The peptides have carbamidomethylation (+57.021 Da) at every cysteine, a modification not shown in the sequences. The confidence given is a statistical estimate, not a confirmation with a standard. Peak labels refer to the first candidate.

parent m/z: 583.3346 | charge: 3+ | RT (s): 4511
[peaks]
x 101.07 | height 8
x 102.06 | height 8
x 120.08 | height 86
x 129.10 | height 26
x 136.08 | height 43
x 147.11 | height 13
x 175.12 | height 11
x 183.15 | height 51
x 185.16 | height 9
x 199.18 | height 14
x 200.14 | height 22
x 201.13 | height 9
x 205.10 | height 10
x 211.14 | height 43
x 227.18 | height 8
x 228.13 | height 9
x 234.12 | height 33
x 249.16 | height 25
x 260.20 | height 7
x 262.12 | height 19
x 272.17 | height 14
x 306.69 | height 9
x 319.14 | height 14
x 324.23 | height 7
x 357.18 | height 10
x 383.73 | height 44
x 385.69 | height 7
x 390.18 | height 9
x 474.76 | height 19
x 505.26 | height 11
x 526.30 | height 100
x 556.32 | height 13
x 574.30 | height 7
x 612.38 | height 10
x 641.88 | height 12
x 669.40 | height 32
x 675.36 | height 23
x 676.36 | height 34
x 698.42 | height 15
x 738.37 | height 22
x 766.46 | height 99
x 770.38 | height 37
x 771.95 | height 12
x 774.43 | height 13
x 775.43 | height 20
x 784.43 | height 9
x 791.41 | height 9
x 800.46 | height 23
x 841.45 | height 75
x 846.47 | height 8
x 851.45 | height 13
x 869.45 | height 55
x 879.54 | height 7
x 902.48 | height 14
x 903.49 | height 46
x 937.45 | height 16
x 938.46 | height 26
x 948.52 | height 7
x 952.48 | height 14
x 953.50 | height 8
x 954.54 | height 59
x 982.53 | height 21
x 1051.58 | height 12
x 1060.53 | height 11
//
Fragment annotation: y1 175.12, y5 612.38, y5²⁺ 306.69, y6 669.40, y7 766.46, y7²⁺ 383.73, y8 879.54, b7 770.38, b7²⁺ 385.69, b8 869.45, b9 982.53, immonium Q 101.07, immonium E 102.06
Assignment: RGLEQEGVLPGPLNLR
Est. probability: 90%
Theoretical neutral mass: 1746.9741 Da
Mass error: +4.5 ppm
Intensity explained: 23%
Bonds covered: 6 of 15
Stretches of unproven order: R1-G7, P12-L15
Apparently also in the isolation window: LPLGDINGIPR (2+), giving b2 211.14, y2 272.17, b3 324.23, y5 556.32, y7 784.43, y8 841.45, y9 954.54, y10 1051.58

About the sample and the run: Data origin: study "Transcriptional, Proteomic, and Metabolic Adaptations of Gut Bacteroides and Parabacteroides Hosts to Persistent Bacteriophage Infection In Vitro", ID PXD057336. Digestion of the proteins employed trypsin. MS2 spectra: HCD, acquired on Orbitrap Exploris 480.